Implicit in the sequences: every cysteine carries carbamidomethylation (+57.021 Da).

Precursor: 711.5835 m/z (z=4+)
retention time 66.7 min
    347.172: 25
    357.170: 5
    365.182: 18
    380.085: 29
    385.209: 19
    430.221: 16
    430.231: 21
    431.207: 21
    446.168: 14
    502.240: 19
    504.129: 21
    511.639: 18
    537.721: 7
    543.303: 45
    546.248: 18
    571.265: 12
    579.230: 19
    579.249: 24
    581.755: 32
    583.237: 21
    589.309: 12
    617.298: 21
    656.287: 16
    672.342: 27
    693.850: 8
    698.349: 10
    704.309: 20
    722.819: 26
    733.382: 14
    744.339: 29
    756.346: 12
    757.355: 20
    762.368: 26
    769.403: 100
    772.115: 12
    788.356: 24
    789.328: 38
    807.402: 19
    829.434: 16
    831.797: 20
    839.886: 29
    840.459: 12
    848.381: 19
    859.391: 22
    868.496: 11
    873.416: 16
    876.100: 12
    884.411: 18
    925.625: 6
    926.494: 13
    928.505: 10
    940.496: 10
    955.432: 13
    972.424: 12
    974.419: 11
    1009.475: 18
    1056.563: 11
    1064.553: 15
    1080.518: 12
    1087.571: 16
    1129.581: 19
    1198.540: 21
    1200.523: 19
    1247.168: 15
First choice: TPHCFLTDQGAAQFAAAMGVPEIPGEK (0.60); alternatively something else (0.40)
Ions assigned:
430.231 y4
543.303 y5
769.403 y7
385.209 y7^2
756.346 b6
972.424 b8
579.249 b10^2
1198.540 b23-H2O^2
347.172 int(AQF)

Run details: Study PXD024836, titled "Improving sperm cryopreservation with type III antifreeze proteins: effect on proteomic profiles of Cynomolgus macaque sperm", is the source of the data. Experimental condition: organism: Macaca fascicularis; material: sperm. Digest: trypsin. The mass spectrometer was timsTOF Pro.